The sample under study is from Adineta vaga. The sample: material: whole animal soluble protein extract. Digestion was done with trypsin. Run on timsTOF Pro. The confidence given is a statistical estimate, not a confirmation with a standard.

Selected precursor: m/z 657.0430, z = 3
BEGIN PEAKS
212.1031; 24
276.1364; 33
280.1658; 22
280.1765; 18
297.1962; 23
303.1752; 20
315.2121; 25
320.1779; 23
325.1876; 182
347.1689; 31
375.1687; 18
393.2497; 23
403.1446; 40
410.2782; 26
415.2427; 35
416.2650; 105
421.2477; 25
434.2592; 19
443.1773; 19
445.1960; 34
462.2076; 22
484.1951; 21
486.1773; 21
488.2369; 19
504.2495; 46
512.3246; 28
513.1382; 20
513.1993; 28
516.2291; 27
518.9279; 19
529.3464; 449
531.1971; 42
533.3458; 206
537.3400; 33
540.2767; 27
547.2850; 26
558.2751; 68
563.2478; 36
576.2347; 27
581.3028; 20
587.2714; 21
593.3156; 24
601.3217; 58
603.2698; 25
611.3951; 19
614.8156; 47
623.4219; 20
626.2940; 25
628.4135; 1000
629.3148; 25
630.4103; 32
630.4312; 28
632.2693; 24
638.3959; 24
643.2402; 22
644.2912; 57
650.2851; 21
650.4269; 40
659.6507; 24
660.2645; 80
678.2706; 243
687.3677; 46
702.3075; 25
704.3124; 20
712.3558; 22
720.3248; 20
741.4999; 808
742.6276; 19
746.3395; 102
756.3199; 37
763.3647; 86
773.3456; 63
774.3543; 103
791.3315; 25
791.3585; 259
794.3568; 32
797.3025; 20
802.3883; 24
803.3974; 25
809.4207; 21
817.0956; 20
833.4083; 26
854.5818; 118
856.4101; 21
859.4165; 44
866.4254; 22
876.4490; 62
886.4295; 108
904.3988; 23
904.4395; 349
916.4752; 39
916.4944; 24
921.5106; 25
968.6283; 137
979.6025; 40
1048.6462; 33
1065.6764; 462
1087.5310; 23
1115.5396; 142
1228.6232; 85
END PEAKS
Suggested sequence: FGAASEDLLPNILVLLQR (confidence 99%)
PTMs: none
Elemental formula: C90H149N23O26
Precursor error: +1.4 ppm
Backbone bonds with an ion: 13 of 17
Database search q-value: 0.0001
Neutral mass: 1968.107 Da
Order not fixed by the main ion series: F1-A3, S5-E6, Q17-R18
Ions assigned: 212.10 is internal-PN | 276.14 is b3 | 303.18 is y2 | 325.19 is internal-LPN | 347.17 is b4 | 403.14 is internal-ASED | 416.27 is y3 | 445.20 is internal-SEDL | 512.32 is y4-NH3 | 529.35 is y4 | 533.35 is y9^2 | 537.34 is internal-PNILV | 563.25 is b6 | 611.40 is y5-NH3 | 628.41 is y5 | 650.43 is internal-PNILVL | 660.26 is b7-H2O | 678.27 is b7 | 741.50 is y6 | 763.36 is a8 | 773.35 is b8-H2O | 791.36 is b8 | 854.58 is y7 | 876.45 is a9 | 886.43 is b9-H2O | 904.44 is b9 | 968.63 is y8 | 1048.65 is y9-NH3 | 1065.68 is y9 | 1115.54 is b11 | 1228.62 is b12